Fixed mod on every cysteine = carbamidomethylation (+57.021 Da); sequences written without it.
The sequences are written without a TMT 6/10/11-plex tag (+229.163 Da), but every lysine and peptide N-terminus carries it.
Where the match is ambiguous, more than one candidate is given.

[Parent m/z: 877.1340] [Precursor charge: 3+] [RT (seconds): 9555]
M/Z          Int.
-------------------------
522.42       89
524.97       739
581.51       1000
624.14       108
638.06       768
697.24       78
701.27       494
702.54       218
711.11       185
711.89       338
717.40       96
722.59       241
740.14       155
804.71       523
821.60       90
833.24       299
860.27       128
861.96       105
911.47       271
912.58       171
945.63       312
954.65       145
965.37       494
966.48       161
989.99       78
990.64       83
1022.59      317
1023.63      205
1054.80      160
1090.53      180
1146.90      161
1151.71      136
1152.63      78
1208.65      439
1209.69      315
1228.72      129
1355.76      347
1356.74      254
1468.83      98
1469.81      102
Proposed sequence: EQVDPIHLLFGEGGSVAEALYR
Confidence in the match: 99%
Elemental formula: C116[13C]4H186N29[15N]O36
Calculated mass: 2628.3751 Da
Cleavages seen: 15 of 21
Species: Paratrimastix pyriformis
Precursor neutral mass: 2628.380 Da
Order not shown by the fragments: E1-D4, P5-I6, G14-S15, Y21-R22
Peak labels: 522.42 [y4]; 524.97 [b7²⁺]; 581.51 [b8²⁺]; 638.06 [b9²⁺]; 701.27 [b4]; 711.89 [b10²⁺]; 722.59 [y6]; 740.14 [b11²⁺]; 804.71 [b12²⁺]; 821.60 [y7]; 833.24 [b13²⁺]; 860.27 [y16²⁺]; 911.47 [b6]; 912.58 [b6 13C]; 945.63 [b16-H2O²⁺]; 954.65 [b16²⁺]; 965.37 [y9 or y18²⁺]; 989.99 [b17²⁺]; 1022.59 [y10]; 1023.63 [y10 13C]; 1054.80 [b18²⁺]; 1090.53 [b19²⁺]; 1146.90 [b20²⁺]; 1151.71 [y11]; 1152.63 [y11 13C]; 1208.65 [y12]; 1209.69 [y12 13C]; 1355.76 [y13]; 1356.74 [y13 13C]; 1468.83 [y14]; 1469.81 [y14 13C]

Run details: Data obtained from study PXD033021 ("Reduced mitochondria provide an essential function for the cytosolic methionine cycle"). Species of origin: Paratrimastix pyriformis. Experimental condition: material: cells; tmt channels: differential centrifugation subcellular fractions (LOPIT). Peptides were produced with trypsin as the protease. MS instrument: Orbitrap Fusion | fragmentation: CID. Fragment m/z values are accurate only to about 0.5.